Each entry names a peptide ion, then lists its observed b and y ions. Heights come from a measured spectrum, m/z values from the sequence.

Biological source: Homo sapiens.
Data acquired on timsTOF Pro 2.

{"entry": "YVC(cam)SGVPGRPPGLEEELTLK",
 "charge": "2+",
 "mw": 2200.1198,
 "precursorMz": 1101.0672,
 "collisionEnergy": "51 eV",
 "masses": [423.170, 474.329, 567.223, 666.292, 763.344, 861.456, 976.467],
 "heights": [513, 999, 634, 547, 539, 504, 739],
 "annotation": ["b3", "y4", "b5", "b6", "b7", "y7", "b9"]}

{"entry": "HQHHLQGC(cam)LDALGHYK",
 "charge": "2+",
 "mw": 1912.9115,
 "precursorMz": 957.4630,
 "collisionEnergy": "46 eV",
 "masses": [310.176, 447.235, 504.257, 540.243, 617.341, 688.378, 781.385, 803.405, 1226.548, 1410.670],
 "heights": [999, 838, 584, 515, 592, 400, 922, 530, 792, 577],
 "annotation": ["y2", "y3", "y4", "b4", "y5", "y6", "b6", "y7", "b10", "b12"]}

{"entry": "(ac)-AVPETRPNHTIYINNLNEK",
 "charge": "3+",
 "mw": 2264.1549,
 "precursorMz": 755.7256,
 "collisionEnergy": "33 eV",
 "masses": [276.155, 390.198, 573.289, 617.325, 629.831, 731.368, 785.405, 824.926, 844.452, 881.947, 938.489, 978.500, 1007.516, 1027.027, 1044.522, 1145.570, 1221.647],
 "heights": [638, 812, 831, 586, 999, 702, 509, 716, 786, 548, 509, 806, 535, 954, 986, 419, 445],
 "annotation": ["y2", "y3", "b10²⁺", "y5", "b11²⁺", "y6", "y13²⁺", "b14²⁺", "y7", "b15²⁺", "b16²⁺", "y16²⁺", "y8", "y17²⁺", "b9", "b10", "y10"]}

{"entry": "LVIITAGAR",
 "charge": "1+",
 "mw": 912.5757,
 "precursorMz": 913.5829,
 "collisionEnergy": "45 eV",
 "masses": [326.244, 439.328, 475.262, 588.346, 611.413, 668.434, 739.471],
 "heights": [684, 692, 889, 999, 582, 598, 543],
 "annotation": ["b3", "b4", "y5", "y6", "b6", "b7", "b8"]}

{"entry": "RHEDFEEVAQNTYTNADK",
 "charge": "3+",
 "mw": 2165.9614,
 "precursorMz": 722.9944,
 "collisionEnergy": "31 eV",
 "masses": [407.678, 447.220, 472.199, 521.733, 538.237, 557.252, 563.262, 678.302, 711.331, 728.826, 812.378, 814.348, 926.421, 943.390, 953.422, 1042.459, 1054.480, 1113.496, 1125.517],
 "heights": [999, 490, 786, 432, 485, 722, 529, 824, 340, 451, 335, 281, 635, 286, 810, 116, 233, 44, 252],
 "annotation": ["b6²⁺", "y4", "b7²⁺", "b8²⁺", "b4", "b9²⁺", "y10²⁺", "b11²⁺", "y6", "b12²⁺", "y7", "b6", "y8", "b7", "b16²⁺", "b8", "y9", "b9", "y10"]}

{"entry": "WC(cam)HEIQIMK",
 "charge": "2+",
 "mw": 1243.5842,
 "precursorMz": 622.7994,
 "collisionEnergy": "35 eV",
 "masses": [278.153, 347.117, 484.176, 613.219, 726.303, 761.423, 854.361, 898.482, 967.445],
 "heights": [445, 649, 413, 622, 999, 717, 445, 476, 424],
 "annotation": ["y2", "b2", "b3", "b4", "b5", "y6", "b6", "y7", "b7"]}

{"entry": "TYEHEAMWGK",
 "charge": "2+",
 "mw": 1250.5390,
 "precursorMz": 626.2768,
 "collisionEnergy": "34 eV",
 "masses": [521.254, 531.220, 592.291, 660.262, 721.334, 731.299, 858.393, 862.340, 987.435, 1048.419, 1105.441, 1150.499],
 "heights": [817, 741, 496, 396, 452, 999, 220, 295, 502, 490, 358, 559],
 "annotation": ["y4", "b4", "y5", "b5", "y6", "b6", "y7", "b7", "y8", "b8", "b9", "y9"]}

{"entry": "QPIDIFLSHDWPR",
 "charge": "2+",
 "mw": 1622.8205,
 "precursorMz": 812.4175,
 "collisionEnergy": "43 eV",
 "masses": [454.230, 458.251, 567.314, 573.278, 710.337, 797.369, 827.466, 910.453, 1057.521, 1166.584, 1170.605, 1285.632, 1449.716],
 "heights": [342, 999, 959, 463, 838, 899, 396, 899, 583, 422, 744, 282, 342],
 "annotation": ["b4", "y3", "b5", "y4", "y5", "y6", "b7", "y7", "y8", "b10", "y9", "y10", "b12"]}

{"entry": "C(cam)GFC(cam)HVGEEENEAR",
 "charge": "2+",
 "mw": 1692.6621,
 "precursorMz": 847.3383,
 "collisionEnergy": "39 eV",
 "masses": [365.128, 489.242, 525.158, 618.284, 662.217, 747.327, 761.286, 818.307, 876.369, 933.391, 947.350, 1032.459, 1169.518, 1205.435, 1329.549],
 "heights": [375, 56, 768, 637, 337, 468, 893, 375, 918, 999, 518, 425, 425, 400, 368],
 "annotation": ["b3", "y4", "b4", "y5", "b5", "y6", "b6", "b7", "y7", "y8", "b8", "y9", "y10", "b10", "y11"]}

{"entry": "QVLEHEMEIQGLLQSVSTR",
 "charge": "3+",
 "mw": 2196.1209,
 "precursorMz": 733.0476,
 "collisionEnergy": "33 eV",
 "masses": [363.199, 544.807, 549.299, 619.298, 647.808, 677.358, 704.350, 736.362, 790.442, 864.441, 867.403, 903.526, 960.547, 996.445, 1088.606, 1109.530],
 "heights": [277, 722, 387, 488, 277, 664, 511, 894, 999, 555, 693, 397, 526, 91, 349, 397],
 "annotation": ["y3", "y10²⁺", "y5", "b10²⁺", "b11²⁺", "y6", "b12²⁺", "b6", "y7", "y15²⁺", "b7", "y8", "y9", "b8", "y10", "b9"]}

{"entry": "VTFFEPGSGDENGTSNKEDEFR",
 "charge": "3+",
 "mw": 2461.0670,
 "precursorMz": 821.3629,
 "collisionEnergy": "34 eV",
 "masses": [322.187, 495.260, 624.303, 695.299, 919.893, 937.437, 984.414, 1057.948, 1131.483],
 "heights": [999, 811, 594, 709, 680, 326, 919, 500, 680],
 "annotation": ["y2", "b4", "b5", "y5", "y17²⁺", "y7", "y18²⁺", "y19²⁺", "y20²⁺"]}

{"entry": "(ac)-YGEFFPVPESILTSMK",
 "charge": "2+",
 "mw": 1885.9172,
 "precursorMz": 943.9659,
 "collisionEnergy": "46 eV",
 "masses": [365.185, 466.233, 579.317, 779.433, 783.335, 1005.529, 1104.597, 1201.650, 1348.718],
 "heights": [697, 999, 736, 361, 473, 802, 138, 467, 953],
 "annotation": ["y3", "y4", "y5", "y7", "b6", "y9", "y10", "y11", "y12"]}